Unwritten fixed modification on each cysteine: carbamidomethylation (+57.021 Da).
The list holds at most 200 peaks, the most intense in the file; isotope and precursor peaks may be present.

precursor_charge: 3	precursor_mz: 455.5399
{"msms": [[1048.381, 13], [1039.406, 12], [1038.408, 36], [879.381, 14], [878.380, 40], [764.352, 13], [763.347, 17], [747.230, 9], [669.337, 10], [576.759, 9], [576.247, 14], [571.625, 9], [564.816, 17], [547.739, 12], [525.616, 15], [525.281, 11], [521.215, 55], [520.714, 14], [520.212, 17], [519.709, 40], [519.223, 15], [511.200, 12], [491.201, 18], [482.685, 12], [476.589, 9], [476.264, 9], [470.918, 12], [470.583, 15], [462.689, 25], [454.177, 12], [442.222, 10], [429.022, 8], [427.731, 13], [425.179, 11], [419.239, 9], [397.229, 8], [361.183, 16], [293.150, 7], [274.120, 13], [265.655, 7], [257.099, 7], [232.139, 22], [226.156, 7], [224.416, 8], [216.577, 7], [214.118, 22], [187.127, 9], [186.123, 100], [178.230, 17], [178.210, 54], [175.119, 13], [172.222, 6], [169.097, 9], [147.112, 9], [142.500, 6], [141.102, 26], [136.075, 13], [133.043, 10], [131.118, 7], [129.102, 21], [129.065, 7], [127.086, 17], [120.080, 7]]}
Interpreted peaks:
mz,ion
133.043,immonium C(cam)
175.119,y_1
186.123,a_2
187.127,a_2 iso1
214.118,b_2
232.139,y_2
274.120,int. IC
361.183,y_3
511.200,y_7-NH3++
519.709,y_7++
520.212,y_7++ iso1
520.714,y_7++ iso2
521.215,y_4
576.247,y_8++
763.347,y_5
764.352,y_5 iso1
878.380,y_6
879.381,y_6 iso1
1038.408,y_7
1039.406,y_7 iso1
Ranking:
  NVICDK(gg)CEGR [near certain]
PTMs: a diglycine remnant of ubiquitin on K6 | Chemical formula: C52H89N19O20S2 | Precursor error: +0.4 ppm | Intensity explained: 48% | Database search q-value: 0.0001 | Taxon: Homo sapiens

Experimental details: Sample organism: Homo sapiens. Sample conditions: strain: HEK293T; material: cells; extract: K-ε-GG ubiquitin remnant peptide enrichment. The proteins underwent trypsin digestion. These are HCD spectra acquired on Orbitrap Fusion Lumos.